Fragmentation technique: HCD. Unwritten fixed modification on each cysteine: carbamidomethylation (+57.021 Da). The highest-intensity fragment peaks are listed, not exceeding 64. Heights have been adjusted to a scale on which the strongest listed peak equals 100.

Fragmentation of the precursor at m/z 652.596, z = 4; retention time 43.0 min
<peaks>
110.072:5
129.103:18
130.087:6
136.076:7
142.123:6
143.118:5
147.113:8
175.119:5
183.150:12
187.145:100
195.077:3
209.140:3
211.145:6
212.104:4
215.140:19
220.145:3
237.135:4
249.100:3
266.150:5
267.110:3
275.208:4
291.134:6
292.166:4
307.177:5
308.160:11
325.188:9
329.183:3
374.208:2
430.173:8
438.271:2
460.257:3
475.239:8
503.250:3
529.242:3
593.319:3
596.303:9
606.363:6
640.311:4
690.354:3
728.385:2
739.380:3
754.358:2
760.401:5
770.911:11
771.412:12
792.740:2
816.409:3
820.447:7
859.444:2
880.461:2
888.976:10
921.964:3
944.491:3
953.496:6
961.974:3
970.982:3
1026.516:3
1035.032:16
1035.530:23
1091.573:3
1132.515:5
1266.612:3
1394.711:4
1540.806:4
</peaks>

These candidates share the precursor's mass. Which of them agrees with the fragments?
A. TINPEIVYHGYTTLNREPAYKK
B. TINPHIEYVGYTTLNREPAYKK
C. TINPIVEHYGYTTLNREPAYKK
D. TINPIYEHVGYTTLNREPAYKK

Candidate D, TINPIYEHVGYTTLNREPAYKK. Matches among the b and y ions: 10 for A, 11 for B, 12 for C and 15 for D.

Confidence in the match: 99%
Peaks accounted for:
110.072	immonium H
129.103	y(1)-H2O
130.087	y(1)-NH3
136.076	immonium Y
147.113	y(1)
183.150	int. PI-CO
187.145	a(2)
209.140	int. HV-CO
211.145	int. PI
212.104	int. NP
215.140	b(2)
237.135	int. HV
249.100	int. EH-H2O
267.110	int. EH
275.208	y(2)
292.166	int. YK
325.188	int. INP
329.183	b(3)
374.208	int. PIY
430.173	int. YEH
438.271	y(3)
460.257	int. PAYK
503.250	int. PIYE
529.242	int. YEHV
606.363	y(5)
640.311	int. PIYEH
690.354	y(17)(3+)
739.380	int. PIYEHV
760.401	y(19)(3+)
770.911	y(13)(2+)
771.412	y(13)(2+) iso1
820.447	y(14)(2+)
880.461	y(15)-NH3(2+)
888.976	y(15)(2+)
944.491	y(16)-H2O(2+)
953.496	y(16)(2+)
1026.516	y(17)-NH3(2+)
1035.032	y(17)(2+)
1035.530	y(17)(2+) iso1
1091.573	y(18)(2+)
1540.806	y(13)